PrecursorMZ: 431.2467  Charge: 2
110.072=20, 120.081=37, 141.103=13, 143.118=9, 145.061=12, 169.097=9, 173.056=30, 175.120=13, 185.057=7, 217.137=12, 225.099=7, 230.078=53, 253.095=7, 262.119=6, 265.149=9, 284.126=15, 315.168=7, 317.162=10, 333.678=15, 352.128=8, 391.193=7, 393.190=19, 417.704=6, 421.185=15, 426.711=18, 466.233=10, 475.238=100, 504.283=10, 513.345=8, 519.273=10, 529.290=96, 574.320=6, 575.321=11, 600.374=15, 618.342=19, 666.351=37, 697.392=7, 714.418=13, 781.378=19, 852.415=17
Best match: FNSPVGIK (90%)
Mass error: +3.8 ppm
Matched intensity: 12%
Cleavages seen: 3 of 7
Taxon: Methanococcus maripaludis
Stretches of unproven order: P4-K8
Peaks accounted for:
110.072=20 (unknown), 120.081=37 (F immonium), 141.103=13 (unknown), 143.118=9 (unknown), 145.061=12 (unknown), 169.097=9 (unknown), 173.056=30 (unknown), 175.120=13 (unknown), 185.057=7 (unknown), 217.137=12 (unknown), 225.099=7 (unknown), 230.078=53 (unknown), 253.095=7 (unknown), 262.119=6 (b2), 265.149=9 (unknown), 284.126=15 (unknown), 315.168=7 (unknown), 317.162=10 (unknown), 333.678=15 (unknown), 352.128=8 (unknown), 391.193=7 (unknown), 393.190=19 (unknown), 417.704=6 (unknown), 421.185=15 (unknown), 426.711=18 (unknown), 466.233=10 (unknown), 475.238=100 (unknown), 504.283=10 (unknown), 513.345=8 (y5), 519.273=10 (unknown), 529.290=96 (unknown), 574.320=6 (unknown), 575.321=11 (unknown), 600.374=15 (y6), 618.342=19 (unknown), 666.351=37 (unknown), 697.392=7 (y7-17), 714.418=13 (y7), 781.378=19 (unknown), 852.415=17 (unknown)
Probably mixed in: DGGLPADHPAWR (3+, m/z 431.21): b2 (173.056) | y1 (175.120) | b3 (230.078) | y4 (529.290) | y5 (666.351) | y6 (781.378) | y7 (852.415)

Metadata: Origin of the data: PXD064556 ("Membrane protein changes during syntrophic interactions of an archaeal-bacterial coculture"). Species listed for the study: Nitratidesulfovibrio vulgaris str. Hildenborough and Methanococcus maripaludis S2. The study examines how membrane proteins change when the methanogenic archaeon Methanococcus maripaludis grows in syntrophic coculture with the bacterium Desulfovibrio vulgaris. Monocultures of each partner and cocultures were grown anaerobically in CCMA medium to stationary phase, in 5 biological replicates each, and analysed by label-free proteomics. Conditions of this sample: material: whole cells; medium: CCMA medium, anaerobic, 37 °C; time: stationary phase. Enzyme: trypsin. Run on Orbitrap Exploris 480, fragmented with HCD.